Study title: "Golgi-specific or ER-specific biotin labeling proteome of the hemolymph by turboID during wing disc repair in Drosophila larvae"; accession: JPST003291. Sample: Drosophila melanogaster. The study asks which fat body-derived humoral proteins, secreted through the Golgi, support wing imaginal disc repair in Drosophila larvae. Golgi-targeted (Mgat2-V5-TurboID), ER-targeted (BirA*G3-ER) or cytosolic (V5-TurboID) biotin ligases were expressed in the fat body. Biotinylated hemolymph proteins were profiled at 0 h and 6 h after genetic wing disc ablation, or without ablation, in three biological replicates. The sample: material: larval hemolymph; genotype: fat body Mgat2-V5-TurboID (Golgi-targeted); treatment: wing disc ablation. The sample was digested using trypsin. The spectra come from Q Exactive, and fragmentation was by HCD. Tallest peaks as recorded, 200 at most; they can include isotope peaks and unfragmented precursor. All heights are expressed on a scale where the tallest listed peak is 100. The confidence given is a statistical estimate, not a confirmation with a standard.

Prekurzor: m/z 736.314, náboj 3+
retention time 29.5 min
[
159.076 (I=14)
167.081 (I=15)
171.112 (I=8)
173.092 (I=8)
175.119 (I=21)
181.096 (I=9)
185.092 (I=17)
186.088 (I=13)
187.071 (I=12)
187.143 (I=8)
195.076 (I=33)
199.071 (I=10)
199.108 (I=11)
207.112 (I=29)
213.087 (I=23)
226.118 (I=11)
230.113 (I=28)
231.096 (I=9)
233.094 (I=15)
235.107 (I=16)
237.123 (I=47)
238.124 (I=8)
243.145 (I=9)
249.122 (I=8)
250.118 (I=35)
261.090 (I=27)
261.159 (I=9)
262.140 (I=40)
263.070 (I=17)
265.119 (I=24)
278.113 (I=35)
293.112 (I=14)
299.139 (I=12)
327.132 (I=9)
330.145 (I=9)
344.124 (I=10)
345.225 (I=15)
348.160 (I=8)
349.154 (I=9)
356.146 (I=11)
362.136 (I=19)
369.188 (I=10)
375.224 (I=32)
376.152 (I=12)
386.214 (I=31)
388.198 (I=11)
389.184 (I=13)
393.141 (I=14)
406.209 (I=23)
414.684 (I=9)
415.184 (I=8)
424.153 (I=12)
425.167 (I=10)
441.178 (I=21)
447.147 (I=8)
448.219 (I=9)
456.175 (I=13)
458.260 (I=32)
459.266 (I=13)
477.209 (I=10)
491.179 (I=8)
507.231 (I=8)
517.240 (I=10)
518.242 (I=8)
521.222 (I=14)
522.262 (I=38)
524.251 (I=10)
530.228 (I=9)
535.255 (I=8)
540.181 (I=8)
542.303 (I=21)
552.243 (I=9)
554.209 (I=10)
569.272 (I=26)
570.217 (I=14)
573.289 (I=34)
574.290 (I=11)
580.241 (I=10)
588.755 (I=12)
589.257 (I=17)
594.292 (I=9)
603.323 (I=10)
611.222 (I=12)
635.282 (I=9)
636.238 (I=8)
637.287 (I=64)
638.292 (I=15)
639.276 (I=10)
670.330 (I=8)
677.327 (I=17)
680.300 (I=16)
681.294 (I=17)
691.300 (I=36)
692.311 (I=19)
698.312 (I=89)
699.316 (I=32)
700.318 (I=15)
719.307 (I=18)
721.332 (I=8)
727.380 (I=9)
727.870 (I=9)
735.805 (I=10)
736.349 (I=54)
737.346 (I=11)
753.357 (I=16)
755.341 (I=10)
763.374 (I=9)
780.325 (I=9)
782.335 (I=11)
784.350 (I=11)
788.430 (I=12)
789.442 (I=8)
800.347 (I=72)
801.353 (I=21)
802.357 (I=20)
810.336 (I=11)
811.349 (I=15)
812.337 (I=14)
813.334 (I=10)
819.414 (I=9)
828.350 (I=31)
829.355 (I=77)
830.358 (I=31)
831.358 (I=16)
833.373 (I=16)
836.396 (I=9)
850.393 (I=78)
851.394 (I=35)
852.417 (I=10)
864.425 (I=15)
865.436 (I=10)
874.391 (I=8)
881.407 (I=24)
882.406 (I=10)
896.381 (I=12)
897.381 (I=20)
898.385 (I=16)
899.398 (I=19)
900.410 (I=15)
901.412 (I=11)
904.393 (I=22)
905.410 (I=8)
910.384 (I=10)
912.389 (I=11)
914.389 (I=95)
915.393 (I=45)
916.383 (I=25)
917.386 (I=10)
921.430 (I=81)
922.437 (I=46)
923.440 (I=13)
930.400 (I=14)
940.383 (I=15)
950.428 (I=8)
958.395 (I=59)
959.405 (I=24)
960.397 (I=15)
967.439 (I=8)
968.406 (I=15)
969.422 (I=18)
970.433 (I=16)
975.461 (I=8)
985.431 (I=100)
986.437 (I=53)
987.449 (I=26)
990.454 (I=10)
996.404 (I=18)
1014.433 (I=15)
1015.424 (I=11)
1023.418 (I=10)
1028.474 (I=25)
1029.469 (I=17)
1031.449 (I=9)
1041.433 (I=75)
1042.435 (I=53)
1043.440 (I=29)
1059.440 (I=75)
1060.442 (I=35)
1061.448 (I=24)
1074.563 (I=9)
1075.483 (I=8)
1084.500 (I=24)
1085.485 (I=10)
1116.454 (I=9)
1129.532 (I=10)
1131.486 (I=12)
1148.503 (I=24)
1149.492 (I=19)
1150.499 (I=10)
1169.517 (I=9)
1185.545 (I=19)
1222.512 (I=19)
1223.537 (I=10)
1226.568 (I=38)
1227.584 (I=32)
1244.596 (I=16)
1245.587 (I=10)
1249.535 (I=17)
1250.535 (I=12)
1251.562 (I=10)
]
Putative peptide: KNYYEMETYANYDM(ox)LDK
ID confidence: almost certain
Mods: oxidation on M14; Chemical formula: C97H139N21O34S2; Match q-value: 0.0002; Protein: Larval serum protein 1 beta chain (Lsp1beta, P11996); Species: Drosophila melanogaster; Residues whose order the peaks leave open: K1-N2, D16-K17
Labelled peaks: internal AN 186.088 | internal YA-28 207.112 | internal ET-18 213.087 | b2-17 226.118 | internal ET 231.096 | internal EM-28 233.094 | internal YA 235.107 | internal TY-28 237.123 | internal TY-28 13C 238.124 | b2 243.145 | internal NY-28 250.118 | internal EM 261.090 | y2 262.140 | internal DM(ox) 263.070 | internal TY 265.119 | internal NY 278.113 | internal YE 293.112 | internal YY-28 299.139 | internal YY 327.132 | internal MET 362.136 | y3 375.224 | internal DM(ox)L 376.152 | b3-18 388.198 | b3-17 389.184 | internal NYD 393.141 | b3 406.209 | internal YEM 424.153 | internal NYY 441.178 | internal YYE 456.175 | y4-64 458.260 | y4-64 13C 459.266 | internal EMET 491.179 | b8-18^2+ 521.222 | y4 522.262 | b8^2+ 530.228 | b4-17 552.243 | b4 569.272 | internal NYYE 570.217 | y5-64 573.289 | y5-64 13C 574.290 | y5 637.287 | y5 13C 638.292 | b5-18 680.300 | b5-17 681.294 | b5 698.312 | b5 13C 699.316 | b5 13C2 700.318 | y6-64 736.349 | y6-64 13C 737.346 | y6-18 782.335 | y6 800.347 | y6 13C 801.353 | y6 13C2 802.357 | b6-18 811.349 | b6-17 812.337 | b6-17 13C 813.334 | b6 829.355 | b6 13C 830.358 | b6 13C2 831.358 | y7-64 850.393 | y7-64 13C 851.394 | y7-18 896.381 | y7-17 897.381 | y7-17 13C 898.385 | y7 914.389 | y7 13C 915.393 | y8-64 921.430 | y8-64 13C 922.437 | y8-64 13C2 923.440 | a7 930.400 | b7-18 940.383 | b7 958.395 | b7 13C 959.405 | y8-17 968.406 | y8 985.431 | y8 13C 986.437 | y8 13C2 987.449 | a8 1031.449 | b8-18 1041.433 | b8-18 13C 1042.435 | b8-18 13C2 1043.440 | b8 1059.440 | b8 13C 1060.442 | b8 13C2 1061.448 | y9-64 1084.500 | y9-17 1131.486 | y9 1148.503 | y10-64 1185.545 | b9 1222.512 | y10 1249.535 | y10 13C 1250.535